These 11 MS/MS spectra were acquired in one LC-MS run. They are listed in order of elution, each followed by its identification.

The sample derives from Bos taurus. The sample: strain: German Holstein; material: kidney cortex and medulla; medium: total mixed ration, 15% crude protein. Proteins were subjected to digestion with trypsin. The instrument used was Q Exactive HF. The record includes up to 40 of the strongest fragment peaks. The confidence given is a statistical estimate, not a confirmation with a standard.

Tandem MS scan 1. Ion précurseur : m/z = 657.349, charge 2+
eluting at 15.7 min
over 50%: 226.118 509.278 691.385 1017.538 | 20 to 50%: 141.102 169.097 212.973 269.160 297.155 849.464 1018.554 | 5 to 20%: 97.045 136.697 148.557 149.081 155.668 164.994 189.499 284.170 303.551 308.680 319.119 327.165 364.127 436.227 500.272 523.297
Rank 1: GAPAPASAPAPAAHK
Confidence in the match: high
Theoretical neutral mass: 1312.6888 Da
Backbone bonds with an ion: 6 of 14
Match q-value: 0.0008
Protein's organism: Bos taurus
Fragment annotation: 509.278 [y11 2+] | 1017.538 [y11] | 226.118 [b3] | 691.385 [y7] | 169.097 [AP internal] | 849.464 [y9] | 269.160 [a4] | 141.102 [AP-CO internal] | 297.155 [b4] | 327.165 [APAS internal] | 523.297 [y5] | 500.272 [y11-H2O 2+] | 284.170 [y2]

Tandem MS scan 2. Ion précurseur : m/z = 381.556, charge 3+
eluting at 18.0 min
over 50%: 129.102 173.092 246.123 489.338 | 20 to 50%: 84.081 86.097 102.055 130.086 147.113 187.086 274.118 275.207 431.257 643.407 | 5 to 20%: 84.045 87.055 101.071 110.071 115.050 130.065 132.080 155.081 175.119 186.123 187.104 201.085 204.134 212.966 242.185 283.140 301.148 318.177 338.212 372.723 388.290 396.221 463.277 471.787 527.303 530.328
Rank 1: AENGKLVINGK
Confidence in the match: very high
Theoretical neutral mass: 1141.6455 Da
Backbone bonds with an ion: 7 of 10
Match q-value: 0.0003
Fragment annotation: 129.102 [y1-H2O] | 173.092 [a2] | 86.097 [imm(L/I)] | 84.081 [imm(K-NH3)] | 147.113 [y1] | 102.055 [imm(E)] | 130.086 [y1-NH3] | 431.257 [y4] | 643.407 [y6] | 201.085 [b2] | 318.177 [y3] | 471.787 [y9 2+] | 84.045 [imm(E-H2O)] | 204.134 [y2] | 87.055 [imm(N)] | 527.303 [y10-H2O 2+] | 530.328 [y5] | 186.123 [y2-H2O] | 463.277 [y9-NH3 2+] | 301.148 [y3-NH3] | 187.104 [y2-NH3]

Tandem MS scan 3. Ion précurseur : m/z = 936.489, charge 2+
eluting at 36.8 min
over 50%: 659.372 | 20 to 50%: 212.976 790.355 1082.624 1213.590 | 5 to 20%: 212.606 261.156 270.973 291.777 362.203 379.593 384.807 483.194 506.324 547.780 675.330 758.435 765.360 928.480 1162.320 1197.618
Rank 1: ATSGTKEDPNLVPSITNK
Confidence in the match: high
Theoretical neutral mass: 1870.9636 Da
Backbone bonds with an ion: 6 of 17
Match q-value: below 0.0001
Protein's organism: Bos taurus
Fragment annotation: 659.372 [y6] | 1213.590 [b12] | 790.355 [b8] | 1082.624 [y10] | 362.203 [y3] | 261.156 [y2] | 758.435 [y7] | 675.330 [b7]

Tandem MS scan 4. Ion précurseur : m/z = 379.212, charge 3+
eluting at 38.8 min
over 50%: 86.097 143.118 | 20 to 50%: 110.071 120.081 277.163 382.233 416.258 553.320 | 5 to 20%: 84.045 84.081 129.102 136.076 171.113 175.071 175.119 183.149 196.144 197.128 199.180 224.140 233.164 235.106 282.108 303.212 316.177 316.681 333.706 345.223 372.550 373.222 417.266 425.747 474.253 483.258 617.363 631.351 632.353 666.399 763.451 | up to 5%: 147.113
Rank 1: GLDSPLHAVAR
Confidence in the match: very high
Theoretical neutral mass: 1134.6146 Da
Backbone bonds with an ion: 8 of 10
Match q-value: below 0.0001
Protein's organism: Bos taurus
Fragment annotation: 143.118 [a2] | 86.097 [imm(L/I)] | 553.320 [y5] | 277.163 [y5 2+] | 382.233 [y7 2+] | 416.258 [y4] | 110.071 [imm(H)] | 175.119 [y1] | 171.113 [b2] | 425.747 [y8 2+] | 483.258 [y9 2+] | 763.451 [y7] | 474.253 [y9-H2O 2+] | 666.399 [y6] | 333.706 [y6 2+] | 345.223 [y3]

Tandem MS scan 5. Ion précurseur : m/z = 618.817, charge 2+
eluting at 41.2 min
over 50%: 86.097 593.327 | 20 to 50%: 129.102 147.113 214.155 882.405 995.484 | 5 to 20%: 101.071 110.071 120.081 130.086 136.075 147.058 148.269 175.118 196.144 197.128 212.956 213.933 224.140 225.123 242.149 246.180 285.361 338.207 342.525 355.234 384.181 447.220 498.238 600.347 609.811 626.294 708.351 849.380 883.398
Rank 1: QLIC(pam)DPSYVK
Confidence in the match: very high
Theoretical neutral mass: 1235.6220 Da
Backbone bonds with an ion: 6 of 9
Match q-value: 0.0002
Protein's organism: Bos taurus
Fragment annotation: 86.097 [imm(L/I)] | 593.327 [y5] | 214.155 [a2] | 882.405 [y7] | 129.102 [y1-H2O] | 147.113 [y1] | 995.484 [y8] | 626.294 [b5-H2O] | 609.811 [precursor-H2O 2+] | 136.075 [imm(Y)] | 242.149 [b2] | 246.180 [y2] | 224.140 [b2-H2O] | 708.351 [y6] | 130.086 [y1-NH3] | 101.071 [a1] | 355.234 [b3] | 338.207 [b3-NH3] | 225.123 [b2-NH3] | 447.220 [PSYV internal]

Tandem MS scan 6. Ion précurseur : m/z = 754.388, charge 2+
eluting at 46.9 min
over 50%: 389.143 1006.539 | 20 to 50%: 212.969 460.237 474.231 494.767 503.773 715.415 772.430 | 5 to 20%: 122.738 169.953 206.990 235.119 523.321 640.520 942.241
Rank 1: (pyro)-QYNIPHGPVVGSTR
Confidence in the match: high
Theoretical neutral mass: 1506.7579 Da
Backbone bonds with an ion: 4 of 13
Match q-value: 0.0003
Protein's organism: Bos taurus
Fragment annotation: 1006.539 [y10] | 389.143 [b3] | 494.767 [y10-H2O 2+] | 503.773 [y10 2+] | 772.430 [y8] | 715.415 [y7] | 235.119 [PH internal]

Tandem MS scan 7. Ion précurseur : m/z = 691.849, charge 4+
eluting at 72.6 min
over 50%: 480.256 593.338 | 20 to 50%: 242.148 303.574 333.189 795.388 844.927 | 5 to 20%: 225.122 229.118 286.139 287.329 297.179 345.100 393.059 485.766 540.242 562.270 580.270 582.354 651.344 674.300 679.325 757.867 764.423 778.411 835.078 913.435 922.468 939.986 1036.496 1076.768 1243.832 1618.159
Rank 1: LQLNIVEM(ox)KDENATLDGGDVLFTGR
Confidence in the match: high
Theoretical neutral mass: 2763.3749 Da
Backbone bonds with an ion: 8 of 24
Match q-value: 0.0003
Protein's organism: Bos taurus
Fragment annotation: 480.256 [y4] | 593.338 [y5] | 242.148 [b2] | 333.189 [y3] | 922.468 [b16 2+] | 1036.496 [y10] | 225.122 [b2-NH3] | 582.354 [b5] | 757.867 [b13 2+] | 229.118 [VE internal] | 345.100 [DGGD internal] | 297.179 [y5 2+] | 286.139 [LDG internal]

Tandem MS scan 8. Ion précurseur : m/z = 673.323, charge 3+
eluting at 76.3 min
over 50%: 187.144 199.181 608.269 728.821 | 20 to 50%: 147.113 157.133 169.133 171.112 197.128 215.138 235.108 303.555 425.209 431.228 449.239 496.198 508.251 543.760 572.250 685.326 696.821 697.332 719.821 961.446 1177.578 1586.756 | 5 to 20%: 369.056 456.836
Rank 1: TISFIPPDGEFELM(ox)SYR
Confidence in the match: high
Theoretical neutral mass: 2016.9503 Da
Backbone bonds with an ion: 7 of 16
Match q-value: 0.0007
Protein's organism: Bos taurus
Fragment annotation: 187.144 [a2] | 728.821 [y12 2+] | 431.228 [b4-H2O] | 696.821 [y12-CH4SO 2+] | 215.138 [b2] | 572.250 [y4] | 685.326 [y5] | 508.251 [y4-CH4SO] | 961.446 [y7] | 719.821 [y12-H2O 2+] | 197.128 [b2-H2O] | 449.239 [b4] | 425.209 [y3] | 235.108 [SF internal]

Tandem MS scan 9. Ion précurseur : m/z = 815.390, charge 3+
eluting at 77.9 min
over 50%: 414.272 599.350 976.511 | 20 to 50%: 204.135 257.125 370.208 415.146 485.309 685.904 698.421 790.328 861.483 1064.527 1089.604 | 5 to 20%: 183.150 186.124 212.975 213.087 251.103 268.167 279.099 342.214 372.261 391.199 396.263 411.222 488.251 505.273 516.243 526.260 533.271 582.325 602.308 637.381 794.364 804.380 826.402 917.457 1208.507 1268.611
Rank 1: AANLYSSSPDSDFLDYVNAPIGK
Confidence in the match: very high
Theoretical neutral mass: 2443.1543 Da
Backbone bonds with an ion: 13 of 22
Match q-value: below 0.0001
Protein's organism: Bos taurus
Fragment annotation: 414.272 [y4] | 976.511 [y9] | 599.350 [y6] | 257.125 [b3] | 204.135 [y2] | 698.421 [y7] | 861.483 [y8] | 485.309 [y5] | 370.208 [b4] | 415.146 [PDSD internal] | 1089.604 [y10] | 533.271 [b5] | 342.214 [a4] | 279.099 [DY internal] | 1208.507 [b12] | 505.273 [a5] | 251.103 [YS internal] | 516.243 [b5-NH3] | 186.124 [y2-H2O] | 396.263 [y4-H2O] | 794.364 [b8] | 213.087 [PD internal] | 582.325 [y6-NH3] | 268.167 [PIG internal] | 391.199 [NLY internal]

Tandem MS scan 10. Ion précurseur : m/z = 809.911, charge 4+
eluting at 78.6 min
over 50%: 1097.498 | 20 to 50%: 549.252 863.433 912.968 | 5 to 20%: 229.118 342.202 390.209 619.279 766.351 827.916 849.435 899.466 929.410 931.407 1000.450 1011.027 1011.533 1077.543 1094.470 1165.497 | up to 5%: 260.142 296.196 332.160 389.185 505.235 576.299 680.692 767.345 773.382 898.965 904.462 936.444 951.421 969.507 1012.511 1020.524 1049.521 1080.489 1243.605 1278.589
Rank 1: MKETAEAFLGYTVTNAVITVPAYFNDSQR
Confidence in the match: high
Theoretical neutral mass: 3235.5860 Da
Backbone bonds with an ion: 9 of 28
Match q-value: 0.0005
Protein's organism: Bos taurus
Fragment annotation: 1097.498 [y9] | 549.252 [y9 2+] | 929.410 [y7] | 766.351 [y6] | 390.209 [y3] | 1000.450 [y8] | 619.279 [y5] | 1012.511 [b19-NH3 2+] | 332.160 [PAY internal] | 389.185 [b3] | 260.142 [b2] | 505.235 [y4]

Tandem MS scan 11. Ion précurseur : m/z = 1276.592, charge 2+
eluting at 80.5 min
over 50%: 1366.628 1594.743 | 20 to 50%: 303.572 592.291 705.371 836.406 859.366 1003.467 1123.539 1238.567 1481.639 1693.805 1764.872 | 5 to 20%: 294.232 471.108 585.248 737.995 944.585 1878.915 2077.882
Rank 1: AETSDVANAVLDGADC(pam)IMLSGETAK
Confidence in the match: high
Theoretical neutral mass: 2551.1782 Da
Backbone bonds with an ion: 11 of 24
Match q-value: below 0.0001
Protein's organism: Bos taurus
Fragment annotation: 1594.743 [y15] | 1366.628 [y13] | 592.291 [y6] | 1481.639 [y14] | 1693.805 [y16] | 705.371 [y7] | 859.366 [b9] | 1764.872 [y17] | 836.406 [y8] | 1123.539 [y10] | 1238.567 [y11] | 585.248 [b6-H2O] | 1878.915 [y18]